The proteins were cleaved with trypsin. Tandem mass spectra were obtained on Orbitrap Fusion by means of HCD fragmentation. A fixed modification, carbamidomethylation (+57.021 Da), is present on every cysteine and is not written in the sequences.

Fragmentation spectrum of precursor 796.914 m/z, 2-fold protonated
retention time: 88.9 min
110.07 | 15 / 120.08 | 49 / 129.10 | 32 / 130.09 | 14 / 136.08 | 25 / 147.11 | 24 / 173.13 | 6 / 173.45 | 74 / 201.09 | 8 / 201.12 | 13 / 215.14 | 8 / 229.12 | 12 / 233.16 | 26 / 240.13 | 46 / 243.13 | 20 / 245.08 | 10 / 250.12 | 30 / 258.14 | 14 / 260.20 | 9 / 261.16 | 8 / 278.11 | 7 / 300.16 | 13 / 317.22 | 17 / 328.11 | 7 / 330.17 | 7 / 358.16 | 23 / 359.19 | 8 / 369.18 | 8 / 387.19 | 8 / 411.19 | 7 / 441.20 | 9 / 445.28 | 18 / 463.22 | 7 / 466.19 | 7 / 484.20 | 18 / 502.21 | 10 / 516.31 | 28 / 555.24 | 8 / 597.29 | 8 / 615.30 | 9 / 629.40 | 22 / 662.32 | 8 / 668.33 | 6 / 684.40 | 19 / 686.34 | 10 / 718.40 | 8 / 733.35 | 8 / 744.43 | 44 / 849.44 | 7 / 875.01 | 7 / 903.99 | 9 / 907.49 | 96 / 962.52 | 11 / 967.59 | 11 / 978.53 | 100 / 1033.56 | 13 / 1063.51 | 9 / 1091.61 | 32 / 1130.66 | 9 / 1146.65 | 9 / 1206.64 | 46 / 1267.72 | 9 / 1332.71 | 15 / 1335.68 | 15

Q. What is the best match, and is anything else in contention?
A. GSLEDLAYDIAQAVK, almost certain, 99%

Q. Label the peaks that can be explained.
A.
147.11: y1 +K
317.22: y3 +AV
445.28: y4 +Q
516.31: y5 +A
629.40: y6 +I
744.43: y7 +D
907.49: y8 +Y
978.53: y9 +A
1091.61: y10 +L
1206.64: y11 +D
1335.68: y12 +E
258.14: b3 +GSL
387.19: b4 +E
502.21: b5 +D
615.30: b6 +L
686.34: b7 +A
129.10: y1-H2O
130.09: y1-NH3
240.13: b3-H2O
369.18: b4-H2O
484.20: b5-H2O
597.29: b6-H2O
668.33: b7-H2O
359.19: a4
173.13: int(SL-CO)
201.12: int(SL)
215.14: int(LE-CO)
229.12: int(DL)
243.13: int(LE)
245.08: int(ED)
300.16: int(DLA)
330.17: int(SLE)
358.16: int(LED)
463.22: int(DLAY)
136.08: imm Y

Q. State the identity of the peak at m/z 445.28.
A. m/z 445.28 is assigned as y4, that is, the last 4 residues (QAVK), charge 1+.